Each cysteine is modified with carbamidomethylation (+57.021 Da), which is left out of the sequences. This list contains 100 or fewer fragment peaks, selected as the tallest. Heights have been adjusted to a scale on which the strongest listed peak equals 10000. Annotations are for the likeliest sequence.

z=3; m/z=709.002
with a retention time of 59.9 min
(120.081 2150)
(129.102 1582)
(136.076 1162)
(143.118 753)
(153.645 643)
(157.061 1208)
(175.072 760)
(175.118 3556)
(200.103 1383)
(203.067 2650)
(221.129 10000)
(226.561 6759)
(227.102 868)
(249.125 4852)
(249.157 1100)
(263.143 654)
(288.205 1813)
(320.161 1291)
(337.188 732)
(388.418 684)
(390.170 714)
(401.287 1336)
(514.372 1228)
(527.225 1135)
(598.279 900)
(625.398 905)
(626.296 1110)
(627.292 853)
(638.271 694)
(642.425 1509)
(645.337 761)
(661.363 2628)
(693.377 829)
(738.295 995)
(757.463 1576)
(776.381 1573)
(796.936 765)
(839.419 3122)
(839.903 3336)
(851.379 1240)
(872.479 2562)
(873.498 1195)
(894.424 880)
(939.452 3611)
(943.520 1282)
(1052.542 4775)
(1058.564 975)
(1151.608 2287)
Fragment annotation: immonium Y 136.076, a2 175.072, y1 175.118, b2 203.067, y2 288.205, y3 401.287, y4 514.372, y5-NH3 625.398, y5 642.425, b6 738.295, y6 757.463, b7 851.379, y7 872.479, y8 943.520, y9 1058.564
Peptide matches:
1. SDEDKYIESDADDQLIIR | 0.99
Theoretical neutral mass: 2123.9859 Da
Matched intensity: 26%
Protein: PITH domain-containing protein (FOMPIDRAFT_1062149, S8DVU1)
Precursor neutral mass: 2123.984 Da
Residues whose order the peaks leave open: S1-D2, E3-Y6, E8-S9

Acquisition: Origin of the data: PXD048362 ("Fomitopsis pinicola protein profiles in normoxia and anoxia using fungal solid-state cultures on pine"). Sample: Fomitopsis pinicola. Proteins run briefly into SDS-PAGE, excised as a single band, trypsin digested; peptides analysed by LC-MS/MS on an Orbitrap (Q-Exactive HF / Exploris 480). Proteolysis was carried out with trypsin. The data come from Orbitrap Exploris 480.